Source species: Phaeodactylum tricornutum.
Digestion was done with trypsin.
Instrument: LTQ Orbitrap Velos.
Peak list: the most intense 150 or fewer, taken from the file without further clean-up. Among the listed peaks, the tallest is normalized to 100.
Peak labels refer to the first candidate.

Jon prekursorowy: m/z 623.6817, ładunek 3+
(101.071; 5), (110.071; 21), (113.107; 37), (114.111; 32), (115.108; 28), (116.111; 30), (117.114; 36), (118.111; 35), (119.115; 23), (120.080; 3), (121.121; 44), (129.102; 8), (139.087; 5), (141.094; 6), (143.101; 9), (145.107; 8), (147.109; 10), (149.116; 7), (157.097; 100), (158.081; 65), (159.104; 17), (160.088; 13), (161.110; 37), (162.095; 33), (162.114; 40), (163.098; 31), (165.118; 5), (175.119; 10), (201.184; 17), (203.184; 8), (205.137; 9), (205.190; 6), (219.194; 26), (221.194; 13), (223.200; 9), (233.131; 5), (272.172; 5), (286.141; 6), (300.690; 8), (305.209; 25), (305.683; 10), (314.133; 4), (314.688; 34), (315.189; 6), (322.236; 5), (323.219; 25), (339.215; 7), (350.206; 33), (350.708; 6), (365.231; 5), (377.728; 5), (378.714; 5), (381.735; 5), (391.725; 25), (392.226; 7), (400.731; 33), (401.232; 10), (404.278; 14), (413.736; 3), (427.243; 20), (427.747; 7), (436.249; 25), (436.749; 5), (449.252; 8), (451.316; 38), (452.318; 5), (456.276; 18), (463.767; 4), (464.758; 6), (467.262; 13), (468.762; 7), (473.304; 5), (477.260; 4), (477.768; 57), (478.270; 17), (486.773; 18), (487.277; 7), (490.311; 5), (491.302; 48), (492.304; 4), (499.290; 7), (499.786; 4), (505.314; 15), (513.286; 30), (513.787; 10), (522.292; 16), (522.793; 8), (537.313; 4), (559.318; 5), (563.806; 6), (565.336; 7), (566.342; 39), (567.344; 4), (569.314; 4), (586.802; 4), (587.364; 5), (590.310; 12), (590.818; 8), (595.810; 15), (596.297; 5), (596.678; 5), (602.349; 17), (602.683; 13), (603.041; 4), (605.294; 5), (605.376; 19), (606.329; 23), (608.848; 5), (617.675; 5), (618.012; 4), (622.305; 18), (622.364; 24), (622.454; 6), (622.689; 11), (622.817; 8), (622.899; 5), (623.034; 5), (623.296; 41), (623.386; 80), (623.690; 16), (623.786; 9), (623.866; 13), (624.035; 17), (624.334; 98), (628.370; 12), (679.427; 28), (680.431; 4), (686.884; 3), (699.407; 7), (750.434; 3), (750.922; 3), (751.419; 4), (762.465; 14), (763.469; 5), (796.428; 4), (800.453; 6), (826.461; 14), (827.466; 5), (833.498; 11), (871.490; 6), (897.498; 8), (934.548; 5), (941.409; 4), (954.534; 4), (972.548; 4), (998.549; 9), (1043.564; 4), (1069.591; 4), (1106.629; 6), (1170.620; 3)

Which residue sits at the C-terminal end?
Lysine, symbol K.

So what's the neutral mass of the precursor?
1868.023 Da, calculated as (m/z − 1.00728) × 3.

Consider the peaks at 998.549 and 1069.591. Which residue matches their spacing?
They sit 71.042 apart, and that matches alanine (A) (residue mass 71.037).

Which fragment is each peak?
110.071 (imm(H)); 113.107 (tag reporter); 114.111 (tag reporter); 115.108 (tag reporter); 116.111 (tag reporter); 117.114 (tag reporter); 118.111 (tag reporter); 119.115 (tag reporter); 121.121 (tag reporter); 305.209 (tag ion); 305.683 (b3-H2O++); 314.688 (b3++); 315.189 (b3++ iso1); 350.206 (b4++); 350.708 (b4++ iso1); 381.735 (y4-CH4SO++); 391.725 (b5-H2O++); 392.226 (b5-H2O++ iso1); 400.731 (b5++); 401.232 (b5++ iso1); 404.278 (b1); 413.736 (y4++); 427.243 (b6-H2O++); 427.747 (b6-H2O++ iso1); 436.249 (b6++); 436.749 (b6++ iso1); 449.252 (y5++); 451.316 (y1); 452.318 (y1 iso1); 473.304 (b2-H2O); 477.768 (b7-H2O++); 478.270 (b7-H2O++ iso1); 486.773 (b7++); 487.277 (b7++ iso1); 513.286 (b8-H2O++); 513.787 (b8-H2O++ iso1); 522.292 (b8++); 522.793 (b8++ iso1); 566.342 (y2); 567.344 (y2 iso1); 586.802 (b9-H2O++); 595.810 (b9++); 602.349 (parent-CH4SO+++); 602.683 (parent-CH4SO+++ iso1); 617.675 (parent-H2O+++); 618.012 (parent-H2O+++ iso1); 628.370 (b3); 679.427 (y3); 680.431 (y3 iso1); 699.407 (b4); 762.465 (y4-CH4SO); 763.469 (y4-CH4SO iso1); 800.453 (b5); 826.461 (y4); 827.466 (y4 iso1); 833.498 (y5-CH4SO); 871.490 (b6); 897.498 (y5); 934.548 (y6-CH4SO); 954.534 (b7-H2O); 998.549 (y6); 1069.591 (y7); 1106.629 (y8-CH4SO); 1170.620 (y8)

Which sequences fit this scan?
(itraq8)-VSHATATAM(ox)LDK(itraq8), probability 0.99

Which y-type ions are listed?
y1, y2, y3, y4, y5, y6, y7 and y8.

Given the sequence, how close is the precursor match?
Calculation gives m/z 623.6835, hence an error of -2.9 ppm.

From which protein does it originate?
Uncharacterized protein (PTTT1_LOCUS44190, A0A8J9XB89), residues 106 to 117.